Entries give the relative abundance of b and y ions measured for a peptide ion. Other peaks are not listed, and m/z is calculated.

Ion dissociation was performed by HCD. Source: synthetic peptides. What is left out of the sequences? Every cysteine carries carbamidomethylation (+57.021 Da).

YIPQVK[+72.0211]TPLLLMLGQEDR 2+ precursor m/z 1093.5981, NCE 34
175.119,"9.4" y1
277.155,"2.9" b2
290.146,"3.7" y2
374.207,"0.3" b3
419.188,"1.6" y3
502.266,"1.2" b4
547.247,"1.7" y4
601.334,"1.5" b5
604.269,"10.6" y5
642.853,"0.9" y11++
693.376,"0.5" y12++
717.353,"7.4" y6
801.451,"1.1" b6
848.393,"12.1" y7
902.498,"0.8" b7
955.524,"7.9" y16++
961.477,"14.5" y8
1074.561,"9.4" y9
1187.645,"3.7" y10
1284.698,"100.0" y11
1385.746,"42.8" y12
1585.862,"36.1" y13
1684.930,"19.6" y14
1812.989,"1.6" y15
1910.042,"4.8" y16

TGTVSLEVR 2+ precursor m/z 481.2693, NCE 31
159.076,"27.6" b2
175.119,"29.4" y1
260.124,"26.1" b3
274.187,"18.2" y2
302.177,"4.9" y5++
351.711,"0.4" y6++
403.230,"11.7" y3
446.225,"2.9" b5
516.314,"17.0" y4
603.346,"100.0" y5
702.414,"39.9" y6
787.420,"0.6" b8
803.462,"13.5" y7
860.484,"7.4" y8

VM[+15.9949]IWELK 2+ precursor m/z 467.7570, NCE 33
147.113,"78.7" y1
247.111,"76.8" b2
260.197,"100.0" y2
360.195,"12.3" b3
389.239,"35.0" y3
546.274,"4.5" b4
575.319,"89.7" y4
688.403,"91.3" y5
835.438,"46.6" y6

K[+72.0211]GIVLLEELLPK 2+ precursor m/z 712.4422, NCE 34
147.113,"8.7" y1
244.166,"56.5" y2
258.145,"54.9" b2
357.250,"13.0" y3
371.229,"100.0" b3
470.297,"14.0" b4
470.334,"5.0" y4
583.381,"5.3" b5
599.376,"3.9" y5
696.465,"3.1" b6
728.419,"11.8" y6
825.508,"2.5" b7
841.503,"20.3" y7
954.587,"32.9" y8
1053.655,"27.2" y9
1067.635,"2.4" b9
1166.740,"6.0" y10
1223.761,"10.1" y11